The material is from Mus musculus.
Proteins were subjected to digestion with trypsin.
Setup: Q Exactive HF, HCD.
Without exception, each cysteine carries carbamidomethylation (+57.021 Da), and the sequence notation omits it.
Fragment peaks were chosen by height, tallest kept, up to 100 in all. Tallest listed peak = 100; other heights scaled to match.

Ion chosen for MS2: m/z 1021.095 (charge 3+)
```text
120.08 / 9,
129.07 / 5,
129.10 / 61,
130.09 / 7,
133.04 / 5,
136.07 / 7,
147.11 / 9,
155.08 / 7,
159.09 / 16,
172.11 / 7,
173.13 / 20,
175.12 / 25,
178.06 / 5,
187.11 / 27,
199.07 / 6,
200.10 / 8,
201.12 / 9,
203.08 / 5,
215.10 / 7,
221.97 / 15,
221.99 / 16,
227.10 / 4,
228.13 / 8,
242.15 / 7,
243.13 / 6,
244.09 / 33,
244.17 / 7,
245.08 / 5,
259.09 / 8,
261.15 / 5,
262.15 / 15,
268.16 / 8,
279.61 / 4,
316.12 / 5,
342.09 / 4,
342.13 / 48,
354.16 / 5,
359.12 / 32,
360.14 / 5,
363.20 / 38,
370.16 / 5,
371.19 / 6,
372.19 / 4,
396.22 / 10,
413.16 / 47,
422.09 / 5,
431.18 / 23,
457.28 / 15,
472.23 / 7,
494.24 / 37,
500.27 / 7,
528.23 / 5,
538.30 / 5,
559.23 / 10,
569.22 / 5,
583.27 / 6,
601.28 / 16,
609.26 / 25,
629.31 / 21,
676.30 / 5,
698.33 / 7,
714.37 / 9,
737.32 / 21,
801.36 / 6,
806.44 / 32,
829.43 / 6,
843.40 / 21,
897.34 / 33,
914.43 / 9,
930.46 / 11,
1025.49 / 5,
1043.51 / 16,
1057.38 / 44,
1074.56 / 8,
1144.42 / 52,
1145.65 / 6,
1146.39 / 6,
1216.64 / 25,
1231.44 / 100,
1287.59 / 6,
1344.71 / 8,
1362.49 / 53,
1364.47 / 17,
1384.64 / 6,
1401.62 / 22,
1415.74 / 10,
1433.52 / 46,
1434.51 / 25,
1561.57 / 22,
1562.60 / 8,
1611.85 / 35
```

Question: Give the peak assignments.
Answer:
- y1, 175.12
- y2, 262.15
- y3, 363.20
- y4, 494.24
- y5, 609.26
- y6, 737.32
- y7, 897.34
- y8, 1057.38
- y9, 1144.42
- y10, 1231.44
- y11, 1362.49
- y12, 1433.52
- y13, 1561.57
- b2, 215.10
- b4, 472.23
- b5, 601.28
- b6, 714.37
- b7, 843.40
- b9, 1043.51
- b12, 1401.62
- b5-H2O, 583.27
- a2, 187.11
- internal QA-CO, 172.11
- internal SI-CO, 173.13
- internal QA, 200.10
- internal SI, 201.12
- internal AM, 203.08
- internal IN, 228.13
- internal EL, 243.13
- internal NE, 244.09
- internal ED, 245.08
- internal EE, 259.09
- internal NED, 359.12
- internal KEEL, 500.27
- immonium C(cam), 133.04

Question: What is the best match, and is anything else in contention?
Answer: DVKEELESINEDVQAMSSCCQDMTSR - secure, 99%